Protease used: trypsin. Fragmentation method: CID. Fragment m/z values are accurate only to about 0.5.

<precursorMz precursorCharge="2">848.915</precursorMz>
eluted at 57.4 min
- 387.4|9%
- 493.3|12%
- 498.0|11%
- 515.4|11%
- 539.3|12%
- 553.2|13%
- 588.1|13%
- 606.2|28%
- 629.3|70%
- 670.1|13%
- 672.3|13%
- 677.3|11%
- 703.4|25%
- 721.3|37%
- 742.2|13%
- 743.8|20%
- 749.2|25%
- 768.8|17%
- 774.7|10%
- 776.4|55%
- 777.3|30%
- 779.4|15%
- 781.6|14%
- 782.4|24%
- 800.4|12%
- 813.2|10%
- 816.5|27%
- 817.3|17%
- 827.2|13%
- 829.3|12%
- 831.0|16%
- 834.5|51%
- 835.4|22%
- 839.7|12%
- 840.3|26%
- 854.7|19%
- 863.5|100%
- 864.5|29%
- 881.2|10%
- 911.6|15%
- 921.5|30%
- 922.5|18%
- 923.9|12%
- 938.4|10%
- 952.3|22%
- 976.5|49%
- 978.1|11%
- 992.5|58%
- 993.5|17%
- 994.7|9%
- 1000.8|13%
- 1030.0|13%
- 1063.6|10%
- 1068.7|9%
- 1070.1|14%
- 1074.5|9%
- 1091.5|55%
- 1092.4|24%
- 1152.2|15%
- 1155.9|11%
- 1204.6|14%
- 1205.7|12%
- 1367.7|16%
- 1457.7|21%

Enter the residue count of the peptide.
14 residues in total.

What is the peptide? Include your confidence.
SLEYLDLSFNQM[Oxidation]SK[Label:13C(6)], confident

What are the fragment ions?
515.4 (y4); 629.3 (y5); 776.4 (y6); 863.5 (y7); 976.5 (y8); 1091.5 (y9); 1204.6 (y10); 1367.7 (y11); 493.3 (b4); 606.2 (b5); 721.3 (b6); 834.5 (b7); 921.5 (b8); 1457.7 (b12); 703.4 (b6-H2O); 816.5 (b7-H2O); 777.3 (y6 iso1); 835.4 (b7 iso1); 864.5 (y7 iso1); 922.5 (b8 iso1); 1092.4 (y9 iso1); 1205.7 (y10 iso1)

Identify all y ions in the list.
y4, y5, y6, y7, y8, y9, y10 and y11.

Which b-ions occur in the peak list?
b4, b5, b6, b7, b8 and b12.

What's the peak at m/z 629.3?
The ion at m/z 629.3 is y5, corresponding to the last 5 residues (NQMSK), charge 1+.

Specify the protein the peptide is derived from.
Lumican (Lum, P51885), residues 185 to 198.